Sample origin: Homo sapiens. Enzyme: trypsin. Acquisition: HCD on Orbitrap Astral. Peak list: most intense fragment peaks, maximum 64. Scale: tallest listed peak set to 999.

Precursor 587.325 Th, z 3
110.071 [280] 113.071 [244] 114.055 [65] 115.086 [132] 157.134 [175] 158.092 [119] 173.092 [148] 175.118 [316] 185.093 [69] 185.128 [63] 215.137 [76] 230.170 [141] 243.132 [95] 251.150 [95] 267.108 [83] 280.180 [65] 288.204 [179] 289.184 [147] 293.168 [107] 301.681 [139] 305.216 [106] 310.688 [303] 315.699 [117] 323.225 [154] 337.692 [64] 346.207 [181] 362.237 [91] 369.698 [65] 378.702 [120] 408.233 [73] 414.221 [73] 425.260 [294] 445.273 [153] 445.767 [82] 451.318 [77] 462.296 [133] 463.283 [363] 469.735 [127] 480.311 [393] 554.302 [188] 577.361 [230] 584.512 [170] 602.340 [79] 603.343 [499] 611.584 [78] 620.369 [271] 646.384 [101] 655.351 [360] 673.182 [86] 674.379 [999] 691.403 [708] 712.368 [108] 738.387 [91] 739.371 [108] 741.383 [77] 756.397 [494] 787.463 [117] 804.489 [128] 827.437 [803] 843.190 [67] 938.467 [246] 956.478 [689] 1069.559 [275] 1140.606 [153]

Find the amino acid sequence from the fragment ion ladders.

Neutral precursor mass: 1758.953 Da, from m/z 587.325 at charge 3+.

y ladder (C-terminus first), start = water + proton (19.018):
y1 175.118: +156.100 = R
y2 288.204: +113.086 = L/I
y3 425.260: +137.056 = H
y4 554.302: +129.042 = E
y5 655.351: +101.049 = T
y6 756.397: +101.046 = T
y7 827.437: +71.040 = A
y8 956.478: +129.041 = E
y9 1069.559: +113.081 = L/I
y10 1140.606: +71.047 = A
From: last y ion; to: whole peptide (MH+); difference: 619.35 = an open gap

b series read N-terminus first; origin at a proton (1.007):
b1 362.237: +361.230 = G with the terminal +304.21
b2 463.283: +101.046 = T
b3 620.369: +157.086 = R(+0.98)
b4 691.403: +71.034 = A
b5 804.489: +113.086 = L/I

Calculated mass 1758.955 Da; matched peptide (tmtpro)-GTR(cit)ALEATTEHIR. Caveat: nothing in these steps tells L from I.

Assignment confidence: fairly confident, 90%
Identified fragments: 110.071 = imm(H) | 157.134 = AL-CO internal | 158.092 = y1-NH3 | 173.092 = AT internal | 175.118 = y1 | 185.128 = AL internal | 215.137 = LE-CO internal | 243.132 = LE internal | 251.150 = HI internal | 267.108 = EH internal | 288.204 = y2 | 301.681 = b3-H2O++ | 305.216 = cleaved tag | 310.688 = b3++ | 337.692 = b4-NH3++ | 346.207 = b4++ | 362.237 = b1 | 369.698 = y6-H2O++ | 378.702 = y6++ | 408.233 = y3-NH3 | 414.221 = y7++ | 425.260 = y3 | 445.273 = b2-H2O | 463.283 = b2 | 469.735 = y8-H2O++ | 554.302 = y4 | 603.343 = b3-NH3 | 620.369 = b3 | 655.351 = y5 | 674.379 = b4-NH3 | 691.403 = b4 | 738.387 = y6-H2O | 739.371 = y6-NH3 | 756.397 = y6 | 787.463 = b5-NH3 | 804.489 = b5 | 827.437 = y7 | 938.467 = y8-H2O | 956.478 = y8 | 1069.559 = y9 | 1140.606 = y10